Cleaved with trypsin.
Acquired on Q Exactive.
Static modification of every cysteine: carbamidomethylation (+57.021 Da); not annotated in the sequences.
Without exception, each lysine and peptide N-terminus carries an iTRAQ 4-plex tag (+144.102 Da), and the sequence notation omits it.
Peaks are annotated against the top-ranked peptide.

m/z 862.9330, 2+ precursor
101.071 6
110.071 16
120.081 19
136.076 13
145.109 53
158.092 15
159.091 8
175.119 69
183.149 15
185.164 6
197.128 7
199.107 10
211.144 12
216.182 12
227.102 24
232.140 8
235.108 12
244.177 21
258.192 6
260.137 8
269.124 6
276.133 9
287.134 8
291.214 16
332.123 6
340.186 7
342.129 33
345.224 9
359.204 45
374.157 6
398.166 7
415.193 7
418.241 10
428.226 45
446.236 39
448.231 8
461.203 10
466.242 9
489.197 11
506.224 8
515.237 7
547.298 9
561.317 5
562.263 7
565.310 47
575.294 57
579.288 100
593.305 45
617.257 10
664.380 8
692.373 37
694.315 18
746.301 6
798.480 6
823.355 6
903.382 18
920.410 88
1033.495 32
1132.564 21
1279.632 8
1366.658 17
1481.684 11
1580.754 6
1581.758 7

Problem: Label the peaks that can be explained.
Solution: y1 +R (175.119), y4 +FQE (579.288), y5 +D (694.315), y6 +E (823.355), y7 +P (920.410), y8 +I (1033.495), y9 +V (1132.564), y10 +F (1279.632), y11 +S (1366.658), y12 +D (1481.684), b1 +V (244.177), b2 +D (359.204), b3 +S (446.236), b4 +F (593.305), b5 +V (692.373), y1-NH3 (158.092), y2-NH3 (287.134), y3-NH3 (415.193), y4-NH3 (562.263), y7-NH3 (903.382), b3-H2O (428.226), b4-H2O (575.294), a1 (216.182), a3 (418.241), a4 (565.310), a5 (664.380), internal-IP-CO (183.149), internal-PE-CO (199.107), internal-IP (211.144), internal-PE (227.102), internal-SF (235.108), internal-FQ (276.133), internal-IPE (340.186), internal-PED (342.129), internal-PEDF (489.197), internal-PEDFQ (617.257), internal-PEDFQE (746.301), imm(Q) (101.071), imm(F) (120.081), cleaved tag (145.109)

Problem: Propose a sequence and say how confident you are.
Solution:
* VDSFVIPEDFQER (high)

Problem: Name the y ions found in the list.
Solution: y1, y4, y5, y6, y7, y8, y9, y10, y11 and y12.